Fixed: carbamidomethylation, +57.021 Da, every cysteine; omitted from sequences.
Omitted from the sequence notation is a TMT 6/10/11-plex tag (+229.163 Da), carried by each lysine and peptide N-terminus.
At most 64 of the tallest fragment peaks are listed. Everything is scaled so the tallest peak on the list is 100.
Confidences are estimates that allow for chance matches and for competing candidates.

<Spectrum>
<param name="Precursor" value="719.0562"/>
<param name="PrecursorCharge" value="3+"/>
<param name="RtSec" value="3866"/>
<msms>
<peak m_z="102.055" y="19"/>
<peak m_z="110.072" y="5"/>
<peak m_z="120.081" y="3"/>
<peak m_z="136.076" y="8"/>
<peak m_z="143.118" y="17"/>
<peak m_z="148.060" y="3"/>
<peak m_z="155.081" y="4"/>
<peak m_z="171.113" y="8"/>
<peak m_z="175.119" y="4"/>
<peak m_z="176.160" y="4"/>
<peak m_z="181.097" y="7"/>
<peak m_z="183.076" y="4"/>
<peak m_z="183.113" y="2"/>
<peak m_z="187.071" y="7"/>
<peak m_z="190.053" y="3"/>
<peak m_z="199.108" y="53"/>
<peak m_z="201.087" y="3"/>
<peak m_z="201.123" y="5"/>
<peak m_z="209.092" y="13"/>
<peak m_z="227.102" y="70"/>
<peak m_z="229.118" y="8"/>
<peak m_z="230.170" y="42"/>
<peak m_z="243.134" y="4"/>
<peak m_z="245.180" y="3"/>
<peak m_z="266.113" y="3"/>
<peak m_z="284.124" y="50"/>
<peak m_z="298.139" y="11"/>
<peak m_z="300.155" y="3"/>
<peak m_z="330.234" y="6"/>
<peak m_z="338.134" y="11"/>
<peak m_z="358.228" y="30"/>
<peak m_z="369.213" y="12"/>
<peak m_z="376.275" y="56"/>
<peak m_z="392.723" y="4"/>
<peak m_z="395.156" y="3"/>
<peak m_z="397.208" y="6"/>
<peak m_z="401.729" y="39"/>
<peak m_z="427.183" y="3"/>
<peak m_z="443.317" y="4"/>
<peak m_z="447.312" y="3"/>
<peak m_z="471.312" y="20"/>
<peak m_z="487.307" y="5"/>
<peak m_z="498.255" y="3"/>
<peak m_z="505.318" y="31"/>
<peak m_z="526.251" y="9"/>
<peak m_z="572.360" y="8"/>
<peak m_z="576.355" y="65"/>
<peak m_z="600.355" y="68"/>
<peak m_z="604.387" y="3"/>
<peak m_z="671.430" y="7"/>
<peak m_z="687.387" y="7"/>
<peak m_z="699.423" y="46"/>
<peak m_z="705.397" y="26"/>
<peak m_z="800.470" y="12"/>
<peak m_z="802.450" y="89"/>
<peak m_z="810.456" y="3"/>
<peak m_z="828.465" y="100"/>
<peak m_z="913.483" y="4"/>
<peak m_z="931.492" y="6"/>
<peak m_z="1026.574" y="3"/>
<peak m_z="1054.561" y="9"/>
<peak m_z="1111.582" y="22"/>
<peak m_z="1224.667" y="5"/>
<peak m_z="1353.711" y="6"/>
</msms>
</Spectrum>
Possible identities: {"QLEVEPEGLEPEAEK": 0.99}
Mods: only the fixed ones; Elemental formula: C89[13C]8H157N19[15N]2O33; Theoretical neutral mass: 2154.1462 Da; Intensity explained: 92%; Protein match: Lon protease homolog, mitochondrial (Lonp1, Q8CGK3); Residues: 207-221
Ions assigned: b5 (828.465), y5 (802.450), EP internal (227.102), b3 (600.355), y3 (576.355), y1 (376.275), EP-CO internal (199.108), PEG internal (284.124), b4 (699.423), tag ion (230.170), y5^2 (401.729), y2 (505.318), b1 (358.228), y4 (705.397), b8 (1111.582), b2 (471.312), E immonium (102.055), GL-CO internal (143.118), EP-H2O internal (209.092), a5 (800.470), PEA internal (298.139), b7 (1054.561), PEGLE internal (526.251), EV internal (229.118), a3 (572.360), GL internal (171.113), EG internal (187.071), a4 (671.430), y4-H2O (687.387), PEGL internal (397.208), a1 (330.234), y6 (931.492), b10 (1353.711), y2-H2O (487.307), b9 (1224.667), EV-CO internal (201.123), LE internal (243.134), y5-H2O^2 (392.723), a2 (443.317), y6-H2O (913.483), EA-H2O internal (183.076), b5-H2O (810.456), EA internal (201.087), EPEA internal (427.183), EGL internal (300.155), y7-H2O (1026.574), PEG-H2O internal (266.113)

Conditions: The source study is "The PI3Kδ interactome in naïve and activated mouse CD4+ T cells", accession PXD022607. The analysed material came from Mus musculus. Recorded for this sample: material: CD4+ T cell blasts; extract: streptavidin affinity purification; mixed: p110δ-AviTag vs control pull-down, unstimulated vs TCR-stimulated. Proteins were digested with trypsin. Instrument used: Q Exactive Plus. Fragmentation used: HCD.